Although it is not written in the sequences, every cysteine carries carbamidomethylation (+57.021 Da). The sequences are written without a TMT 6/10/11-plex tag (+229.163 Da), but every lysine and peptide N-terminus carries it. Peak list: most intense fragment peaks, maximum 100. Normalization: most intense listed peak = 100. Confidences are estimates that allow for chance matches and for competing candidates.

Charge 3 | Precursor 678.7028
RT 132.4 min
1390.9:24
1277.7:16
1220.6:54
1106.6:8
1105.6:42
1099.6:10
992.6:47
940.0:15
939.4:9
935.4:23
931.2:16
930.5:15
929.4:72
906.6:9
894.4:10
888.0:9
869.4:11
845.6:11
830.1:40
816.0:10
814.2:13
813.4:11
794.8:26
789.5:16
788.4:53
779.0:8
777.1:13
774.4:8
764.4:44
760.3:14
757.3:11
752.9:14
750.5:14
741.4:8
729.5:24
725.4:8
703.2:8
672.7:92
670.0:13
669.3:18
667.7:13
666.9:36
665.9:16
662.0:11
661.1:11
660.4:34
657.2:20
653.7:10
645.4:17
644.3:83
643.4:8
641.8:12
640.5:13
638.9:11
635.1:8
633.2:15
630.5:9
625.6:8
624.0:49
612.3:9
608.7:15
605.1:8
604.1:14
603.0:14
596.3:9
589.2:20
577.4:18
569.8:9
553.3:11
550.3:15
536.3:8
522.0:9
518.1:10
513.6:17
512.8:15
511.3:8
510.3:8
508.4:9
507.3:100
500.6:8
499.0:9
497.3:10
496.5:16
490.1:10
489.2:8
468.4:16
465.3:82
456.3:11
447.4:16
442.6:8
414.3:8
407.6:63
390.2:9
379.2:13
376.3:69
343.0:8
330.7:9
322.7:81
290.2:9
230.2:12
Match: DMLAQFGLN(deam)GIHMK - 99%
Molecular formula: C85[13C]8H150N20[15N]2O24S2
Source protein: Citrate lyase alpha chain (PAPYR_9652, A0ABQ8U7X2)
Protein's organism: Paratrimastix pyriformis
Order taken from the database: M2-L3
Annotation: 322.7 y3(2+), 376.3 y1, 379.2 y4(2+), 465.3 y6(2+), 507.3 y2, 508.4 y2 iso1, 522.0 y7(2+), 550.3 y8(2+), 553.3 b8(2+), 589.2 b3, 624.0 y9(2+), 630.5 b10-H2O(2+), 644.3 y3, 645.4 y3 iso1, 660.4 b4, 672.7 prec-H2O(3+), 764.4 b12(2+), 788.4 b5, 789.5 b5 iso1, 830.1 b13(2+), 845.6 y13(2+), 929.4 y6, 930.5 y6 iso1, 935.4 b6, 992.6 b7, 1099.6 y8, 1105.6 b8, 1106.6 b8 iso1, 1220.6 b9

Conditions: Sample species: Paratrimastix pyriformis. Sample details: material: cells; tmt channels: differential centrifugation subcellular fractions (LOPIT). Proteins were cut into peptides with trypsin. Mass spectrometer: Orbitrap Fusion. Fragmentation method: CID. The fragment scans are low resolution (about ±0.5 m/z).